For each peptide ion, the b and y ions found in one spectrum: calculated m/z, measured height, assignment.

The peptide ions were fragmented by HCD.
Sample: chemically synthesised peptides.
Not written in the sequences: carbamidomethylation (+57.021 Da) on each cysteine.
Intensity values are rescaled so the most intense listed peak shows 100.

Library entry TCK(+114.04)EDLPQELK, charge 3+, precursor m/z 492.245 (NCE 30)
147.113;11 "y1"
260.197;8 "y2"
262.086;11 "b2"
307.679;44 "y5++"
364.221;1 "y6++"
374.650;5 "b5++"
389.239;6 "y3"
431.192;3 "b6++"
486.256;4 "y8++"
504.223;4 "b3"
517.298;10 "y4"
607.325;4 "y9++"
614.351;100 "y5"
633.266;4 "b4"
687.340;2 "y10++"
727.435;4 "y6"
748.293;16 "b5"
842.462;4 "y7"
861.377;6 "b6"
971.504;3 "y8"

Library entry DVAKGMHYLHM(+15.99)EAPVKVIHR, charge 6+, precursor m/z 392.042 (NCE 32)
156.593;7 "y2++"
175.119;62 "y1"
213.135;8 "y3++"
215.103;12 "b2"
262.669;12 "y4++"
283.520;14 "y7+++"
312.178;52 "y2"
326.716;22 "y5++"
370.181;6 "b7++"
376.250;7 "y6++"
424.777;33 "y7++"
425.262;100 "y3"
460.295;14 "y8++"
476.885;4 "b12+++"
524.330;74 "y4"
524.817;8 "y9++"
576.785;5 "b10++"
652.425;39 "y5"
739.356;5 "b7"
751.494;9 "y6"
848.547;8 "y7"

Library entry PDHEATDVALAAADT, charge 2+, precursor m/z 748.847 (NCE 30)
120.066;9 "y1"
213.087;1 "b2"
235.092;29 "y2"
306.130;7 "y3"
350.146;4 "b3"
377.167;8 "y4"
383.654;7 "b7++"
433.188;21 "b8++"
448.204;7 "y5"
468.707;95 "b9++"
479.188;8 "b4"
525.249;87 "b10++"
550.226;11 "b5"
560.767;65 "b11++"
596.286;9 "b12++"
632.325;2 "y7"
651.273;7 "b6"
689.318;3 "b14++"
766.300;21 "b7"
865.369;29 "b8"
936.406;100 "b9"
1049.490;36 "b10"
1120.527;27 "b11"
1191.564;13 "b12"
1262.601;6 "b13"

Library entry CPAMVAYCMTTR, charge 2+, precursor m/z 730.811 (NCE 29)
175.119;5 "y1"
258.091;8 "b2"
329.128;70 "b3"
460.168;24 "b4"
559.237;15 "b5"
630.274;4 "b6"
650.796;15 "y11++"
668.285;19 "y5"
831.349;38 "y6"
902.386;100 "y7"
1001.454;76 "y8"
1132.495;46 "y9"
1203.532;32 "y10"

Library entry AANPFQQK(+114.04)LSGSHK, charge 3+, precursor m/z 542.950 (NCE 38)
143.081;52 "b2"
147.113;32 "y1"
257.124;20 "b3"
284.172;31 "y2"
354.177;12 "b4"
371.204;8 "y3"
428.225;33 "y4"
501.246;20 "b5"
515.257;100 "y5"
563.802;7 "y9++"
628.341;60 "y6"
628.823;9 "b11++"
637.336;23 "y10++"
672.339;5 "b12++"
685.862;52 "y11++"
870.479;28 "y7"
998.538;22 "y8"
1126.596;16 "y9"
1273.665;10 "y10"

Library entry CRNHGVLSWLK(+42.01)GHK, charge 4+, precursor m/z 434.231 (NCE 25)
147.113;13 "y1"
256.153;9 "y4++"
284.172;6 "y2"
284.624;15 "b4++"
312.695;13 "y5++"
313.135;28 "b5++"
341.193;36 "y3"
362.669;29 "b6++"
370.847;9 "b9+++"
405.735;3 "y6++"
419.211;30 "b7++"
431.182;5 "b3"
449.251;8 "y7++"
462.727;64 "b8++"
505.793;17 "y8++"
511.299;100 "y4"
529.937;7 "b13+++"
555.327;6 "y9++"
555.767;27 "b9++"
568.241;4 "b4"
583.838;17 "y10++"
612.309;15 "b10++"
624.383;34 "y5"
625.262;2 "b5"
724.331;7 "b6"
810.462;3 "y6"
897.494;7 "y7"
924.447;8 "b8"

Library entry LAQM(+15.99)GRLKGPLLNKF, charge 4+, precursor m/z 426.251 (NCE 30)
166.086;46 "y1"
185.128;22 "b2"
294.181;21 "y2"
366.226;18 "y6++"
394.737;8 "y7++"
408.224;12 "y3"
463.939;6 "y12+++"
486.276;4 "b9++"
506.626;28 "y13+++"
515.326;7 "y9++"
521.308;24 "y4"
530.305;100 "y14+++"
534.803;5 "b10++"
591.345;10 "b11++"
621.888;23 "y11++"
634.392;11 "y5"
695.405;35 "y12++"
731.445;6 "y6"
759.435;3 "y13++"
788.466;17 "y7"

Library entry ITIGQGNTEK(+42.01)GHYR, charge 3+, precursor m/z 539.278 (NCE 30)
175.119;4 "y1"
215.139;25 "b2"
338.182;9 "y2"
416.209;1 "y6++"
466.733;3 "y7++"
475.241;4 "y3"
523.754;3 "y8++"
532.263;17 "y4"
552.265;21 "y9++"
616.294;9 "y10++"
644.805;100 "y11++"
701.347;57 "y12++"
702.368;15 "y5"
751.871;27 "y13++"
831.411;8 "y6"
932.458;9 "y7"
1046.501;5 "y8"
1103.523;15 "y9"
1288.603;4 "y11"